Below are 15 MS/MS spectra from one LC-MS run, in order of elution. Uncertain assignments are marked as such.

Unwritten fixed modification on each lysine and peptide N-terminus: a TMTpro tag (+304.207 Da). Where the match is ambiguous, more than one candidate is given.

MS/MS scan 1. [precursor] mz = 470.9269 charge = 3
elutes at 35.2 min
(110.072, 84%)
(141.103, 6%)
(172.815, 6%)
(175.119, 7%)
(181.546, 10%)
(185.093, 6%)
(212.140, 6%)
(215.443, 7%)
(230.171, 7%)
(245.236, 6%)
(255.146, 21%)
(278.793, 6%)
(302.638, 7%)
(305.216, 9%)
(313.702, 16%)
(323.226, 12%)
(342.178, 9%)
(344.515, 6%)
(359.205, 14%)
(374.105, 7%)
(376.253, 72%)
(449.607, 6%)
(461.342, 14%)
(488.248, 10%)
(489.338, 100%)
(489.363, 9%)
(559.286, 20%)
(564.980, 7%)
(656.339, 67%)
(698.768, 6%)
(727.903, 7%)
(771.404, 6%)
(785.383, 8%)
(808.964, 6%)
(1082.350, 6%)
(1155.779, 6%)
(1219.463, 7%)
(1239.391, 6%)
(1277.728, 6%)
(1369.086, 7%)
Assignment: AIHEPAESPR, probability 99%
Fragment assignments: {"y1": 175.119, "y3": 359.205, "y4": 488.248, "y5": 559.286, "y6": 656.339, "y7": 785.383, "b1": 376.253, "b2": 489.338, "b3++": 313.702, "y2-NH3": 255.146, "y3-NH3": 342.178, "a2": 461.342, "int SP": 185.093, "imm H": 110.072, "tag ion": 305.216}

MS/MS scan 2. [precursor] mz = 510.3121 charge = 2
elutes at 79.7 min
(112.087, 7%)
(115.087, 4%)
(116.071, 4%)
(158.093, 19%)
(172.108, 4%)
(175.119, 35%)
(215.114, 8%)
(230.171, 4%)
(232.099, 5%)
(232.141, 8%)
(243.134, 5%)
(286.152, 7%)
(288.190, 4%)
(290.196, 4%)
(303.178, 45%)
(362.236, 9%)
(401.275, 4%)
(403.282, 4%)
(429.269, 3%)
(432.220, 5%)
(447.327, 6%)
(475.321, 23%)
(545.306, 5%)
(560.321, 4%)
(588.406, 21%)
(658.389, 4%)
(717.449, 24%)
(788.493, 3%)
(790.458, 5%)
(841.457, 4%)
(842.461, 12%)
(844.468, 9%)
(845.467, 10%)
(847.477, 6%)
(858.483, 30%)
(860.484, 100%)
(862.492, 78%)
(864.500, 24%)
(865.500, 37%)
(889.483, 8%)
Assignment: GLLEAGR, probability 99%
Fragment assignments: {"y1": 175.119, "y2": 232.141, "y3": 303.178, "y4": 432.220, "y5": 545.306, "y6": 658.389, "b1": 362.236, "b2": 475.321, "b3": 588.406, "b4": 717.449, "b5": 788.493, "y1-NH3": 158.093, "y2-NH3": 215.114, "y3-NH3": 286.152, "a2": 447.327, "imm R-NH3": 112.087}

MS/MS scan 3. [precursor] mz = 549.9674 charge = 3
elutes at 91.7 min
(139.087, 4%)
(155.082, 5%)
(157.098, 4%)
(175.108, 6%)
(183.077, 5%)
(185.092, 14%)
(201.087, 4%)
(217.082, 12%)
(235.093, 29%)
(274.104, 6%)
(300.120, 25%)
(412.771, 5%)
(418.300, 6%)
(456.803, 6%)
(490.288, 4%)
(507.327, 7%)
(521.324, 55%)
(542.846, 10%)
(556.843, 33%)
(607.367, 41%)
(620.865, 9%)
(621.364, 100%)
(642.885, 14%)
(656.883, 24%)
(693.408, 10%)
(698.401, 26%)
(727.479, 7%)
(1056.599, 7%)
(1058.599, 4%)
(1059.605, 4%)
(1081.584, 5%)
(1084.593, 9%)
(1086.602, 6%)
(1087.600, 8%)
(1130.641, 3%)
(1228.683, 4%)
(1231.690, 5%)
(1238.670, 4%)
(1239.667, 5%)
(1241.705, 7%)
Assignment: LIRGPAEAEATTD, probability 99%
Fragment assignments: {"y2": 235.093, "b1": 418.300, "b6++": 456.803, "b7++": 521.324, "b8++": 556.843, "b9++": 621.364, "b10++": 656.883, "y2-H2O": 217.082, "b4-NH3": 727.479, "b5-NH3++": 412.771, "b11-H2O++": 698.401, "int GP": 155.082, "int AE-H2O": 183.077, "int AE": 201.087}

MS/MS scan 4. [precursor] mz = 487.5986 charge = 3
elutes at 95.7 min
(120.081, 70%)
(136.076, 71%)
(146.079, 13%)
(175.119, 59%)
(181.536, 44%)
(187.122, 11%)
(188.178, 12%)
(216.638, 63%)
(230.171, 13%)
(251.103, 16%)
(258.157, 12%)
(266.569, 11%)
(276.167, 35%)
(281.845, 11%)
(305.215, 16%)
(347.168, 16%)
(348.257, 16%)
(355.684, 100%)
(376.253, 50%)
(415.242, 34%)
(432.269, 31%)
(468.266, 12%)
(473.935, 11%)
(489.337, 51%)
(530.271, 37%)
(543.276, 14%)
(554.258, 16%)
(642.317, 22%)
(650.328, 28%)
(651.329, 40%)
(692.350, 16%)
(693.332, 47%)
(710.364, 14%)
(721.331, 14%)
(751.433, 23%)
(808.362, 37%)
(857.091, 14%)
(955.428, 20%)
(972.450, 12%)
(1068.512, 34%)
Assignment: ALFDYDRTR, probability 99%
Fragment assignments: {"y1": 175.119, "y2": 276.167, "y3": 432.269, "y3++": 216.638, "y5": 710.364, "y5++": 355.684, "y7": 972.450, "y8++": 543.276, "b1": 376.253, "b2": 489.337, "b4": 751.433, "y2-H2O": 258.157, "y3-NH3": 415.242, "y4-NH3": 530.271, "y5-H2O": 692.350, "y5-NH3": 693.332, "y5-NH3++": 347.168, "y6-NH3": 808.362, "y7-NH3": 955.428, "y8-NH3": 1068.512, "a1": 348.257, "imm F": 120.081, "imm Y": 136.076, "tag ion": 305.215}

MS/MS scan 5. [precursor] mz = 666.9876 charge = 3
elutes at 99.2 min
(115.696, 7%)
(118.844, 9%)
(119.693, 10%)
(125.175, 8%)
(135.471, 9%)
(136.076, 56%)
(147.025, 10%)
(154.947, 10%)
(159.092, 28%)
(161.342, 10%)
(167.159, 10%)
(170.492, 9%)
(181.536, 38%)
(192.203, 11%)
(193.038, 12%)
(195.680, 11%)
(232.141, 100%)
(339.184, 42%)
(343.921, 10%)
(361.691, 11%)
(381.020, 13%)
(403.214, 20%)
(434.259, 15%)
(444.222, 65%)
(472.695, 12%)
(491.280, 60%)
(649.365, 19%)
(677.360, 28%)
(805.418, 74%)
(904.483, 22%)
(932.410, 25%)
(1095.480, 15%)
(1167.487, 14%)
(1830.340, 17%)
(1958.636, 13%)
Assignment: EGWQVYSSAQDPDGR, probability 99%
Fragment assignments: {"y2": 232.141, "y4": 444.222, "y9": 932.410, "y10": 1095.480, "b1": 434.259, "b2": 491.280, "b3": 677.360, "b4": 805.418, "b5": 904.483, "a3": 649.365, "imm Y": 136.076, "imm W": 159.092}

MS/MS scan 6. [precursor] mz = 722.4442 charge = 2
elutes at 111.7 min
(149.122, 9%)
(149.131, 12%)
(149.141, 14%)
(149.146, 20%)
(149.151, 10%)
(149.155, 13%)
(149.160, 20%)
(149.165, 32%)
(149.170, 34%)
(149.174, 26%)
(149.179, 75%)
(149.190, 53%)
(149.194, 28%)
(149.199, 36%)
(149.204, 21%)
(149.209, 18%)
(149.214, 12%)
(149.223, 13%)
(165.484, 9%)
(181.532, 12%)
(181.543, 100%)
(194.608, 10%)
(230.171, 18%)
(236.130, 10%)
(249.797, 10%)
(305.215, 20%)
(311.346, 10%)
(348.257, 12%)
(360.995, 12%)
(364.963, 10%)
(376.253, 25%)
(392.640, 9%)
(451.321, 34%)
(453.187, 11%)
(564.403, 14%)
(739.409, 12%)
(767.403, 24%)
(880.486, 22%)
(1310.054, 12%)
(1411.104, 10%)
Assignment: AYNNLIK, probability 90%
Fragment assignments: {"y1": 451.321, "y2": 564.403, "b1": 376.253, "b4": 767.403, "b5": 880.486, "a1": 348.257, "a4": 739.409, "tag ion": 305.215}

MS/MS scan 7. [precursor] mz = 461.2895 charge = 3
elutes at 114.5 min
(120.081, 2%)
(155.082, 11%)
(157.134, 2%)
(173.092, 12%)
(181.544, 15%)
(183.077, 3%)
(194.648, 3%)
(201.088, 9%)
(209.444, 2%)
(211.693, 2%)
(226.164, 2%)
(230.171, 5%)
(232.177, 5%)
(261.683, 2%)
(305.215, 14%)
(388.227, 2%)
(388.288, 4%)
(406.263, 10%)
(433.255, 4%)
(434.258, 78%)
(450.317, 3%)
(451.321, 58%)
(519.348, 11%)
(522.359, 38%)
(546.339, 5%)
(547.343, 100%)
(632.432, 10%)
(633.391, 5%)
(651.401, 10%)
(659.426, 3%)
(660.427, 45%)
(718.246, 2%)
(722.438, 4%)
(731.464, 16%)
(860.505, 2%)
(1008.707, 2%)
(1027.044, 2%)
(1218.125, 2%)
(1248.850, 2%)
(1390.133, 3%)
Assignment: ELLAEAK, probability 50%; or ELIAEAK, probability 50%
Fragment assignments (top candidate): {"y1": 451.321, "y1++": 226.164, "y2": 522.359, "y2++": 261.683, "y3": 651.401, "y4": 722.438, "b1": 434.258, "b2": 547.343, "b3": 660.427, "b4": 731.464, "b5": 860.505, "y3-H2O": 633.391, "a1": 406.263, "a2": 519.348, "a3": 632.432, "int AE-CO": 173.092, "int AE-H2O": 183.077, "int AE": 201.088, "tag ion": 305.215}

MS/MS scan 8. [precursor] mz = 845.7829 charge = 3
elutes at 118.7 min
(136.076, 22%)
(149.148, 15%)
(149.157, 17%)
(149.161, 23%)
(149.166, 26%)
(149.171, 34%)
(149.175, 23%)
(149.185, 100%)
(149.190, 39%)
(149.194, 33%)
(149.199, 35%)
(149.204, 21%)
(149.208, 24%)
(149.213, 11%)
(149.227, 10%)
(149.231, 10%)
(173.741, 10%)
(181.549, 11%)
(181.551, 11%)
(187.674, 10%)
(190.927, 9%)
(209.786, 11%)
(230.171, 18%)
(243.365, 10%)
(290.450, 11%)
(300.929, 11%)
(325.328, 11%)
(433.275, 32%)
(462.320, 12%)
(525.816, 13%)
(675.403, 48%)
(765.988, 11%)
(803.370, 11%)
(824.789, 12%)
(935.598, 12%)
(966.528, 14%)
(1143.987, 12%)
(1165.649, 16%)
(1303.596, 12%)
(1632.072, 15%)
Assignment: QLEYQQFEDDKLSQR, probability 90%
Fragment assignments: {"y5": 935.598, "y6++": 525.816, "y7": 1165.649, "b1": 433.275, "b3": 675.403, "b5": 966.528, "imm Y": 136.076}

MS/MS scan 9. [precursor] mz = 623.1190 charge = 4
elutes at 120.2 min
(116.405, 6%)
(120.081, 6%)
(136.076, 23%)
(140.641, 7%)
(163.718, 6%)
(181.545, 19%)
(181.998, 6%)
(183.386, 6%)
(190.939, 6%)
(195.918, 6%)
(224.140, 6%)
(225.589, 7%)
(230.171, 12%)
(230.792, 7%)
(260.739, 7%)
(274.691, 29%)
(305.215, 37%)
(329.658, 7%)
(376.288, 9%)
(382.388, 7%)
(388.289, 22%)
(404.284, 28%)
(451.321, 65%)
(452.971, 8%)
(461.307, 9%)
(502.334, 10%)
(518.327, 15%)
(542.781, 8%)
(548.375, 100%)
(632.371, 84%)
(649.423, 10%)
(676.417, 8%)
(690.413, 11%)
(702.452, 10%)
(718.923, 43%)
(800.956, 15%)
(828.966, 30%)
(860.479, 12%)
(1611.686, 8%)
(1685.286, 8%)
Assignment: VGGNLDSKGYGIATPK, probability 99%
Fragment assignments: {"y1": 451.321, "y2": 548.375, "y2++": 274.691, "y3": 649.423, "b1": 404.284, "b2": 461.307, "b3": 518.327, "b4": 632.371, "b6": 860.479, "b8++": 690.413, "b9++": 718.923, "b11++": 828.966, "y4-H2O": 702.452, "a1": 376.288, "imm Y": 136.076, "tag ion": 305.215}

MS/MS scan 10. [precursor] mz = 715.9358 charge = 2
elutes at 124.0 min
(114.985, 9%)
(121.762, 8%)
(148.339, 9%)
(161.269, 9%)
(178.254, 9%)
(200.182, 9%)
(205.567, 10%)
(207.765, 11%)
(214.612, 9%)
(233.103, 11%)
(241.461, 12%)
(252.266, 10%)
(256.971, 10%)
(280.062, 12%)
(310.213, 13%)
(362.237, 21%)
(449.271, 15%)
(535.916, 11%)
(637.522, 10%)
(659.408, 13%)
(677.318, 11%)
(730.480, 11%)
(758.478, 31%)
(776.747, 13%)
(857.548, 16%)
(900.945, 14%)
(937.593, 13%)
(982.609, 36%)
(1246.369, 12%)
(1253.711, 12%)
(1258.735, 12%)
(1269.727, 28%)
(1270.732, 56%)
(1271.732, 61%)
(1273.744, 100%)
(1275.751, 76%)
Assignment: GSPLASVAVVAR, probability 90%
Fragment assignments: {"y10": 982.609, "b1": 362.237, "b2": 449.271, "b4": 659.408}

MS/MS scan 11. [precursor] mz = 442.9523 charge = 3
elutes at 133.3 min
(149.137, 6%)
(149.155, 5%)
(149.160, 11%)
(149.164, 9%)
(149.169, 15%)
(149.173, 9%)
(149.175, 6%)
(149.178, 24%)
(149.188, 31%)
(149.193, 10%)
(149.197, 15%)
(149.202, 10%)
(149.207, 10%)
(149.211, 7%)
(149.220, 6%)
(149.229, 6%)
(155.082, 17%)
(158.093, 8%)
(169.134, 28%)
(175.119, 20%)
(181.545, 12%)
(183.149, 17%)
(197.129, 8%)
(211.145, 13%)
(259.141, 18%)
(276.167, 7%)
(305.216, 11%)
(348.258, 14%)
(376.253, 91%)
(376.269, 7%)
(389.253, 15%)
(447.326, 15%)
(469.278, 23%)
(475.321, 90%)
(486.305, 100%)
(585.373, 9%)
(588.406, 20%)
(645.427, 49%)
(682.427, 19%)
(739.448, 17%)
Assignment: AVLGPVPLTR, probability 99%
Fragment assignments: {"y1": 175.119, "y2": 276.167, "y3": 389.253, "y4": 486.305, "y5": 585.373, "y6": 682.427, "y7": 739.448, "b1": 376.253, "b2": 475.321, "b3": 588.406, "b4": 645.427, "y1-NH3": 158.093, "y2-NH3": 259.141, "y4-NH3": 469.278, "a1": 348.258, "a2": 447.326, "int GP": 155.082, "int PV-CO": 169.134, "int PL-CO": 183.149, "int PV": 197.129, "int PL": 211.145, "tag ion": 305.216}

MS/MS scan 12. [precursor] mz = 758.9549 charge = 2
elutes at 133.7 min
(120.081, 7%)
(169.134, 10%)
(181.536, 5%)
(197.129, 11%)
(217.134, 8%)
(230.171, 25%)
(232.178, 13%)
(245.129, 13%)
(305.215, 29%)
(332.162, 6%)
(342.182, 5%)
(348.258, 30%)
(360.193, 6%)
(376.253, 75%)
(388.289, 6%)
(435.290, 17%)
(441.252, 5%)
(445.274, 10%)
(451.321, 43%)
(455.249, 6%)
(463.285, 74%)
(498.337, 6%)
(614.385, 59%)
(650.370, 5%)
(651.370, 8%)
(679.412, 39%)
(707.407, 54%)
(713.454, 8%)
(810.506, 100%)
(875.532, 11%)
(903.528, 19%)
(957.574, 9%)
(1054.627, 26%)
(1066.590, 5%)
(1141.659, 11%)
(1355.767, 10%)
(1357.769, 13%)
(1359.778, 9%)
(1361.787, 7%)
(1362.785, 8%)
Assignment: ASPFPVYK, probability 99%
Fragment assignments: {"y1": 451.321, "y2": 614.385, "y3": 713.454, "y4": 810.506, "y5": 957.574, "y6": 1054.627, "y7": 1141.659, "b1": 376.253, "b2": 463.285, "b4": 707.407, "b6": 903.528, "b7": 1066.590, "b2-H2O": 445.274, "a1": 348.258, "a2": 435.290, "a4": 679.412, "a6": 875.532, "int PV-CO": 169.134, "int PV": 197.129, "int PF-CO": 217.134, "int PF": 245.129, "int SPF": 332.162, "int PFP": 342.182, "int PVY": 360.193, "int PFPV": 441.252, "imm F": 120.081, "tag ion": 305.215}

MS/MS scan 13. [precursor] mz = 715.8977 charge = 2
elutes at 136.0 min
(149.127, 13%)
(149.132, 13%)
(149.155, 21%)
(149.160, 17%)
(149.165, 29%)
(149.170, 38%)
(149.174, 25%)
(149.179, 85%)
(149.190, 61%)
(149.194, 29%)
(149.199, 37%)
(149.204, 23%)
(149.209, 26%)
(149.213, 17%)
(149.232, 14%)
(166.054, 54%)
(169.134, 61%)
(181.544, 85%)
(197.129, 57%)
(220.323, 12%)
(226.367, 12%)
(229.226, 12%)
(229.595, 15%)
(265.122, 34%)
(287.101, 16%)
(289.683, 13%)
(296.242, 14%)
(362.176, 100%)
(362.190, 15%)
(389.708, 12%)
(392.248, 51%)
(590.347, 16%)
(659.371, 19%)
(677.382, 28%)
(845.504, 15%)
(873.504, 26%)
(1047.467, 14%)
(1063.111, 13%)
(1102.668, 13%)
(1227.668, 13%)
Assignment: SPTSPVPVPVM(ox), probability 99%
Fragment assignments: {"y1": 166.054, "y2": 265.122, "y3": 362.176, "b1": 392.248, "b3": 590.347, "b4": 677.382, "b6": 873.504, "b4-H2O": 659.371, "a6": 845.504}

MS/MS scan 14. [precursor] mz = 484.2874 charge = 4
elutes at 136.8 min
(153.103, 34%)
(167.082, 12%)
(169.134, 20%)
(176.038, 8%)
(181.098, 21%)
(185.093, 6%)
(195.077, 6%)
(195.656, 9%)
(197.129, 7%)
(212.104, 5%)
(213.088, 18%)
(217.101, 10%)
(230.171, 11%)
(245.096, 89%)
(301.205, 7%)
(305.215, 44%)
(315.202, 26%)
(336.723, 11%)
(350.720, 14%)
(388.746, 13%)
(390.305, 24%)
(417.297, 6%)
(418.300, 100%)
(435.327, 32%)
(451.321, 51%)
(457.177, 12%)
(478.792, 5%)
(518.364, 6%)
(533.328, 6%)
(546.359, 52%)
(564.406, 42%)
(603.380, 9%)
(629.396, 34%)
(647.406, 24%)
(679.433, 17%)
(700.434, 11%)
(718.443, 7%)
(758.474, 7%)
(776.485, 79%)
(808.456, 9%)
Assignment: LQTAPVPM(ox)PDLK, probability 99%
Fragment assignments: {"y1": 451.321, "y2": 564.406, "y3": 679.433, "y4": 776.485, "y4++": 388.746, "b1": 418.300, "b2": 546.359, "b3": 647.406, "b4": 718.443, "y4-H2O": 758.474, "b3-H2O": 629.396, "b4-H2O": 700.434, "a1": 390.305, "a2": 518.364, "int PV-CO": 169.134, "int PD-CO": 185.093, "int PV": 197.129, "int PD": 213.088, "int PM(ox)-CO": 217.101, "int PM(ox)": 245.096, "int PM(ox)PD": 457.177, "tag ion": 305.215}

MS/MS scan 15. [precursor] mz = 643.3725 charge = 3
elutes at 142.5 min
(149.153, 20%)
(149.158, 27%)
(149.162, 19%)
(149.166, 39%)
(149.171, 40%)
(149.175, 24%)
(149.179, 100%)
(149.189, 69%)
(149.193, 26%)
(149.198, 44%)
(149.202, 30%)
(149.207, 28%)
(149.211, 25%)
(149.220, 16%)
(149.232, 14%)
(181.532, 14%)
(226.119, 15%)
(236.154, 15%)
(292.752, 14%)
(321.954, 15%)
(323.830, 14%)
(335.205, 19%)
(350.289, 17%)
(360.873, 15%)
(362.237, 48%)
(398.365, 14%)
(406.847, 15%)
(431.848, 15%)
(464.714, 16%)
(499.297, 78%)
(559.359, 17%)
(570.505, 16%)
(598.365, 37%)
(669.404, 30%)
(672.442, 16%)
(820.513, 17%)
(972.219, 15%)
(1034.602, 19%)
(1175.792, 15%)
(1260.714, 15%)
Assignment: GHVAPQNTFLGTIIR, probability 99%
Fragment assignments: {"y5": 559.359, "y6": 672.442, "y9": 1034.602, "b1": 362.237, "b2": 499.297, "b3": 598.365, "b4": 669.404, "b4++": 335.205}

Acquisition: The biological material was derived from Mus musculus. Recorded for this sample: strain: Ts65Dn x B6C3F1 offspring; material: cerebral cortex synaptic fraction; extract: Triton-insoluble synaptic fraction. The proteins were cleaved with trypsin. The instrument was Orbitrap Fusion.